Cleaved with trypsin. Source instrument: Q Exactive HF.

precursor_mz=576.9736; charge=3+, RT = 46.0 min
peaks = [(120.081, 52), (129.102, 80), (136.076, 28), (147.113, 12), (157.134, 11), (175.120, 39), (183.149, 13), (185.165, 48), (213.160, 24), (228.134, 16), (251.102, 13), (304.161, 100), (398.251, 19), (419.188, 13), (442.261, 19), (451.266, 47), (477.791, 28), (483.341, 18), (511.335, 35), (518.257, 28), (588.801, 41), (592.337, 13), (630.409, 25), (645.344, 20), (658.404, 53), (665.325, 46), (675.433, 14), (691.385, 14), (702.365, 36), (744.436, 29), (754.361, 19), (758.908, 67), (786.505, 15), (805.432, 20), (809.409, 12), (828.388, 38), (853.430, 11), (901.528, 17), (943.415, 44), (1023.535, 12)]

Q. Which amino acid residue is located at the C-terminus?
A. Arginine (R).

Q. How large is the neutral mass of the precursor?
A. A neutral mass of 1727.899 Da follows from (m/z − 1.00728) × 3.

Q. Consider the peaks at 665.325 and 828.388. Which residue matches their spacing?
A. The two peaks differ by 163.063; this matches tyrosine (Y), residue mass 163.063.

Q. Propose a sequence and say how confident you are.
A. RLQLFKDYFVDER, high

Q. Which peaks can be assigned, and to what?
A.
y1: 175.120
y2: 304.161
y3: 419.188
y4: 518.257
y5: 665.325
y6: 828.388
y7: 943.415
b3: 398.251
b4: 511.335
b5: 658.404
b6: 786.505
b7: 901.528
b7 2+: 451.266
b7-H2O 2+: 442.261
a4: 483.341
a5: 630.409
immonium F: 120.081
immonium Y: 136.076

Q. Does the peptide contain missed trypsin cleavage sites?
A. Cleavage was missed after R1 and K6, for a total of 2.

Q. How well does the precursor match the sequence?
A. The calculated m/z comes out at 576.9738, for an error of -0.3 ppm.